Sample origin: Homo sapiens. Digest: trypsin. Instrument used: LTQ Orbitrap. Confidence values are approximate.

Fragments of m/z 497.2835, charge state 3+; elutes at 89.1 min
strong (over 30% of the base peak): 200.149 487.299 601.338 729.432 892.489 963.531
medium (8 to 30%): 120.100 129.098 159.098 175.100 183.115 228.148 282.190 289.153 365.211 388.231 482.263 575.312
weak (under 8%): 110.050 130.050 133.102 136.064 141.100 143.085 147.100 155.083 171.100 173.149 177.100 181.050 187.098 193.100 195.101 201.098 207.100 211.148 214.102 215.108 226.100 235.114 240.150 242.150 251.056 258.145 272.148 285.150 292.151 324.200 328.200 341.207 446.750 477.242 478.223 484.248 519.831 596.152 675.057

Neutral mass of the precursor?
The calculation (m/z − 1.00728) × 3 returns 1488.829 Da.

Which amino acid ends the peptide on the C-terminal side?
Arginine, i.e. R.

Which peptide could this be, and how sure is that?
NLLSVAYKNVVGGR
Estimated probability: 99%

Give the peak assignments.
int. SVA 258.145, y4 388.231, y8++ 446.750, int. AYKN 477.242, y9++ 482.263, y5 487.299, y11++ 575.312, y6 601.338, y7 729.432, y8 892.489, y9 963.531

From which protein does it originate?
14-3-3 protein theta (YWHAQ, P27348), residues 42 to 55.

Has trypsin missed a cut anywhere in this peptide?
No cut occurred after K8, so the count is 1.

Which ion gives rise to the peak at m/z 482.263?
At m/z 482.263: y9++, corresponding to the last 9 residues (AYKNVVGGR), charge 2+.

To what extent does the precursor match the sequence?
We calculate m/z 497.2877, so the error is -8.4 ppm.